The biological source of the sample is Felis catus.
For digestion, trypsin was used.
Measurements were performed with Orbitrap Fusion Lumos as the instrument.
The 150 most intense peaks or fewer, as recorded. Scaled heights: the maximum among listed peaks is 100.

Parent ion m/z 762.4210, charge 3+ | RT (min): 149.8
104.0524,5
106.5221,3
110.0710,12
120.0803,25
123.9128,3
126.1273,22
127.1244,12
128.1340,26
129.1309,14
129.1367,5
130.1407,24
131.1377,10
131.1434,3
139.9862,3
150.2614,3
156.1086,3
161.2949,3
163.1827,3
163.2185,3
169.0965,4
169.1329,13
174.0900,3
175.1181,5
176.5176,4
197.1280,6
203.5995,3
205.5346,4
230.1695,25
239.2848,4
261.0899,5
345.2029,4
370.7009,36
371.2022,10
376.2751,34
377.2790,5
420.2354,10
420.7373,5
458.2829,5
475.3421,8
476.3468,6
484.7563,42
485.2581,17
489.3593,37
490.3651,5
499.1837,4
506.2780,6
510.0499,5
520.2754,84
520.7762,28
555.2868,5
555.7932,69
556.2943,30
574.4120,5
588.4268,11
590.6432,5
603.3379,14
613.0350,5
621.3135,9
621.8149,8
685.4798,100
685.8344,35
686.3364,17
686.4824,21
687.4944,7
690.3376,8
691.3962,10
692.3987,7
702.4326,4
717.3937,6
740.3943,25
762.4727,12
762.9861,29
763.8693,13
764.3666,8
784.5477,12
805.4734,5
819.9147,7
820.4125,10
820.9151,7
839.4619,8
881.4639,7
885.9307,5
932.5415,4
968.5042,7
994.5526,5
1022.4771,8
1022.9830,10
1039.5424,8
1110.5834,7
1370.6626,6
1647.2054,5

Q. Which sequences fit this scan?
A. [TMT6plex]-IMEHVEAAMEMVPVLK[TMT6plex] 99%

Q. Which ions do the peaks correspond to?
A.
685.4798: y4
520.2754: b7^2
555.7932: b8^2
484.7563: b6^2
489.3593: y2
370.7009: b4^2
685.8344: b10^2
376.2751: y1
556.2943: b8^2 iso1
520.7762: b7^2 iso1
128.1340: reporter
230.1695: tag ion
740.3943: b4
130.1407: reporter
126.1273: reporter
686.4824: y4 iso1
485.2581: b6^2 iso1
686.3364: b10^2 iso1
603.3379: b3
129.1309: reporter
169.1329: internal-VP-CO
784.5477: y5
110.0710: imm H
127.1244: reporter
588.4268: y3
371.2022: b4^2 iso1
131.1377: reporter
420.2354: b5^2
621.3135: b9^2
1039.5424: b7
839.4619: b5
621.8149: b9^2 iso1
1110.5834: b8
968.5042: b6
197.1280: internal-VP
1370.6626: b10
420.7373: b5^2 iso1
261.0899: internal-ME
377.2790: y1 iso1
490.3651: y2 iso1
129.1367: reporter
104.0524: imm M
131.1434: reporter